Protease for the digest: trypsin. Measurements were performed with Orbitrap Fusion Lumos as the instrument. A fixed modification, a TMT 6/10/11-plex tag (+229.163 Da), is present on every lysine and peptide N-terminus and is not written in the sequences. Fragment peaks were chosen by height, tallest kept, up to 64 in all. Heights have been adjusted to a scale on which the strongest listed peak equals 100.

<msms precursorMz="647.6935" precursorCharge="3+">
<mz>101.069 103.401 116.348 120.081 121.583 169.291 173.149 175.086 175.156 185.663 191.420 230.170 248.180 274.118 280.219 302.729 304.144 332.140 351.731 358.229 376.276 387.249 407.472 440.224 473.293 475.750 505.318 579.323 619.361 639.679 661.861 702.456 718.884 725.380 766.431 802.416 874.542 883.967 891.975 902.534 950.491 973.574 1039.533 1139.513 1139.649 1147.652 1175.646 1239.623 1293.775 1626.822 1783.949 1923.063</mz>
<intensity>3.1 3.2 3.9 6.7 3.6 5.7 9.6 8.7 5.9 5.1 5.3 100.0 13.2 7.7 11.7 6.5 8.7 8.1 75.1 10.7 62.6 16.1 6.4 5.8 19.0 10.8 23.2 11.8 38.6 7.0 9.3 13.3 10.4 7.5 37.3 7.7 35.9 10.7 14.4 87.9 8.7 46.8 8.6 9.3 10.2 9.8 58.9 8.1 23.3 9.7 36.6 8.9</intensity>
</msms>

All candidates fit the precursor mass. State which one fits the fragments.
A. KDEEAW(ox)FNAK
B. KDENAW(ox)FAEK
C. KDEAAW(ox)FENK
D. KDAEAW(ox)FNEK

D = KDAEAW(ox)FNEK. The matched b and y ions number 4 for A, 6 for B, 11 for C and 14 for D.

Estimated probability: 0.90
Annotation:
120.081  imm F
230.170  tag ion
274.118  int. AW(ox)
351.731  b2^2
376.276  y1
387.249  b3^2
475.750  y5-H2O^2
505.318  y2
579.323  b6-H2O^2
619.361  y3
661.861  b7^2
702.456  b2
718.884  b8^2
766.431  y4
874.542  a4
902.534  b4
950.491  y5-H2O
973.574  b5
1039.533  y6
1147.652  a6
1175.646  b6
1239.623  y8